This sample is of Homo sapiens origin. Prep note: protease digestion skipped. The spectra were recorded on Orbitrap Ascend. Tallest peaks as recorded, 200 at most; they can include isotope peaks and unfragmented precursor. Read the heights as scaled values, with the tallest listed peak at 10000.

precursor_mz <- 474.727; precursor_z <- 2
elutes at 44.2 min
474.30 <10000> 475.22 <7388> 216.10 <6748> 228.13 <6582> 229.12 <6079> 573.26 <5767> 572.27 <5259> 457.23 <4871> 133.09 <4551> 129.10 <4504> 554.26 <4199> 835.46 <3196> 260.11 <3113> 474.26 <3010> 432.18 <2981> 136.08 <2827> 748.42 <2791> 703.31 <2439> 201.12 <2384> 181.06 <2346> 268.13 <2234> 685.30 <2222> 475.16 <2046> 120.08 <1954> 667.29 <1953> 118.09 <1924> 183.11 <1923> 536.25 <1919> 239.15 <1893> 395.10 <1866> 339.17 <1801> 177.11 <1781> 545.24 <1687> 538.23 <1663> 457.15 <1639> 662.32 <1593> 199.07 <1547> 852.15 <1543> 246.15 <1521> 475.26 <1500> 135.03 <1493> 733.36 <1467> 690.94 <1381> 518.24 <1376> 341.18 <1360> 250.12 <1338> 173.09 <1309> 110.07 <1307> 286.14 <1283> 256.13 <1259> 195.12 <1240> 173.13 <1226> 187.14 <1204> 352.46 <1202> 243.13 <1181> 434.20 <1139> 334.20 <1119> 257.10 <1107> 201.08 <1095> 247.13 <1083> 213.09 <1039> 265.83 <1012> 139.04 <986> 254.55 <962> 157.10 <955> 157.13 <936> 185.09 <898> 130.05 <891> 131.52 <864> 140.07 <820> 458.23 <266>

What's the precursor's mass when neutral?
947.439 Da, which is the difference m/z − 1.00728 multiplied by 2.

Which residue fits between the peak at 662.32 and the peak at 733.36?
The peaks are 71.04 apart, matching alanine (A) with residue mass 71.04.

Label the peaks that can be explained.
118.09 y1 +V, 246.15 y2 +Q, 662.32 y6, 733.36 y7 +A, 216.10 b2 +SQ, 572.27 b6, 703.31 b7 +M, 228.13 y2-H2O, 229.12 y2-NH3, 199.07 b2-NH3, 554.26 b6-H2O, 685.30 b7-H2O, 256.13 internal-APS, 268.13 internal-PST-H2O, 286.14 internal-PST, 545.24 internal-PSTMQ

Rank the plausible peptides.
SQAPSTMQV
Conf.: 99%

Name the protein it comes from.
Serum response factor (SRF, P11831), residues 435 to 443.

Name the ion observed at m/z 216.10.
m/z 216.10, ion b2, the first 2 residues (SQ), charge 1+.